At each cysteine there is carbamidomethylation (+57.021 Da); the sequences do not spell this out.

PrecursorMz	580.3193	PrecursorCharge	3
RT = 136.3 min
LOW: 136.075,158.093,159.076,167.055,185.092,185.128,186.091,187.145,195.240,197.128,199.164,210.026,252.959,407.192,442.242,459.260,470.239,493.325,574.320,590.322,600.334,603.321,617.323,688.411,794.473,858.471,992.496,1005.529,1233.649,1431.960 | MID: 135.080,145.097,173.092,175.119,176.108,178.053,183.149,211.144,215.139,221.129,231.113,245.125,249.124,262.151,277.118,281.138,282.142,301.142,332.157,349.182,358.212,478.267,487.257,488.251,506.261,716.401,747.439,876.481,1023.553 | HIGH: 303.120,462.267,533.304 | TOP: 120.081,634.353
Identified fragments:
y1+ 175.12
y2+ 262.15
y3+ 349.18
y4+ 462.27
y5+ 533.30
y6+ 634.35
y7+ 747.44
y8+ 876.48
y9+ 1023.55
b2+ 249.12
b4+ 407.19
b5+ 506.26
b6+ 603.32
b7+ 716.40
b9+ 992.50
y1-NH3+ 158.09
y2-NH3+ 245.13
y6-NH3+ 617.32
y8-H2O+ 858.47
y9-H2O+ 1005.53
b2-H2O+ 231.11
b3-H2O+ 332.16
b5-H2O+ 488.25
a2+ 221.13
a5+ 478.27
precursor-H2O+++ 574.32
int TA-CO 145.10
int TG 159.08
int TA 173.09
int PL-CO 183.15
int AL 185.13
int IT-CO 187.15
int VP 197.13
int PL 211.14
int IT 215.14
int FE 277.12
int PLF 358.21
int PLFE 487.26
imm F 120.08
Interpretation: FTTGVPLFEITALSSR
Estimated confidence: 0.99
Mods: none
Elemental formula: C80H127N19O24
Precursor mass error: +3.4 ppm
Share of listed intensity explained: 79%
Species: Leishmania tarentolae
Measured neutral mass: 1737.936 Da
Order not shown by the fragments: F1-T2, T3-G4

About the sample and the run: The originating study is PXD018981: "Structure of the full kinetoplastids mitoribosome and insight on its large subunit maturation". The study covers Leishmania tarentolae and Trypanosoma cruzi cruzi. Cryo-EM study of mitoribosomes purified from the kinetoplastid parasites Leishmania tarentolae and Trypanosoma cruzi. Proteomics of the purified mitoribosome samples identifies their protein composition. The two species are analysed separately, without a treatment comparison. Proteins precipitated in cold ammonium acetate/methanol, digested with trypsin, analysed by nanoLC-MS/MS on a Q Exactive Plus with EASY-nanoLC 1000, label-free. Digestion: trypsin.